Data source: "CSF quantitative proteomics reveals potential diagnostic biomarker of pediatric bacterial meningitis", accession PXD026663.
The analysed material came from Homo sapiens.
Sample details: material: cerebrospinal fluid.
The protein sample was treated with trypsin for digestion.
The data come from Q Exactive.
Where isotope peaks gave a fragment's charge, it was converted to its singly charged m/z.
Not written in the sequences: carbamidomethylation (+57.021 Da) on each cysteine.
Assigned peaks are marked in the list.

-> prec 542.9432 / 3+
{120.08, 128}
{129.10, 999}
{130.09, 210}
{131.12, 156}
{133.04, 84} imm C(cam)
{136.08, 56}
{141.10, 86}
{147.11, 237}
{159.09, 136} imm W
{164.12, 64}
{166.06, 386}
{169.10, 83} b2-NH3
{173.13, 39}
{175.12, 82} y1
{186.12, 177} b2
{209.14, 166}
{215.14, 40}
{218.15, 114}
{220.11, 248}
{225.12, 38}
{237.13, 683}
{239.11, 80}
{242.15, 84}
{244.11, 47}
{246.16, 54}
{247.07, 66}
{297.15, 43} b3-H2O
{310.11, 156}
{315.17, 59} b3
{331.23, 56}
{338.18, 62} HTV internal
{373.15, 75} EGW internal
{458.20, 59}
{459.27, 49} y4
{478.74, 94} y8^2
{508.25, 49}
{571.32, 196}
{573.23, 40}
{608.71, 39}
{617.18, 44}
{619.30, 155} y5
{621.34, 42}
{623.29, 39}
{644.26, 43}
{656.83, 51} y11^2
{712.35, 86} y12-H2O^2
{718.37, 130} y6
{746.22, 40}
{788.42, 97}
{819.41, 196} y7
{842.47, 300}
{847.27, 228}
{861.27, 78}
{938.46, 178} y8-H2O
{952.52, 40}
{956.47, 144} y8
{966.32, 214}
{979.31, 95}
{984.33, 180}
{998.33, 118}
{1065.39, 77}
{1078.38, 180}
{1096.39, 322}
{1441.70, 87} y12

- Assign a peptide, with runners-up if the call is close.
  * GKEGWIHTVCINGR | 99%

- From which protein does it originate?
  Complement factor H (CFH, P08603), residues 783 to 796.

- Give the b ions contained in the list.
  b2 and b3.

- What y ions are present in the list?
  y1, y4, y5, y6, y7, y8, y11 and y12.

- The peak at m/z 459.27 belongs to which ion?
  At m/z 459.27 the ion is y4, which denotes the last 4 residues (INGR), charge 1+.